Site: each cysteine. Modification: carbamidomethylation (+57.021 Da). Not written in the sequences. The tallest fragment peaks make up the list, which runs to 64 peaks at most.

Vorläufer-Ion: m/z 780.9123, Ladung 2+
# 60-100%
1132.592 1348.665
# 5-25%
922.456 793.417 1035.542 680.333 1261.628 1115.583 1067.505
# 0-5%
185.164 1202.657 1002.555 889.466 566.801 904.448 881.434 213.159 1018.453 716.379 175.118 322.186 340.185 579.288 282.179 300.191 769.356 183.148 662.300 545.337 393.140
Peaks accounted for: y1 = 175.118; y2 = 322.186; y4 = 579.288; y5 = 680.333; y6 = 793.417; y7 = 922.456; y8 = 1035.542; y9 = 1132.592; y9 2+ = 566.801; y10 = 1261.628; y11 = 1348.665; b2 = 213.159; b3 = 300.191; y7-H2O = 904.448; b3-H2O = 282.179; a2 = 185.164; internal EPL = 340.185
Candidates, best first:
  VISEPLELTQEFR [almost certain, 99%]
Modifications: none; Theoretical neutral mass: 1559.8195 Da; Bond coverage: 10 of 12; Measured neutral mass: 1559.810 Da; Residues whose order the peaks leave open: V1-I2, Q10-E11

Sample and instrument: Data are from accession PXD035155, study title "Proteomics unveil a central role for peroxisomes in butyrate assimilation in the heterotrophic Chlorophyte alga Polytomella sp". The sample originates from Polytomella sp. SAG 198.80. Conditions of this sample: strain: SAG 198.80; material: cells; medium: HAP medium with acetate (1 gC/L); time: exponential growth phase. Protease for the digest: trypsin. Instrument: Q Exactive HF.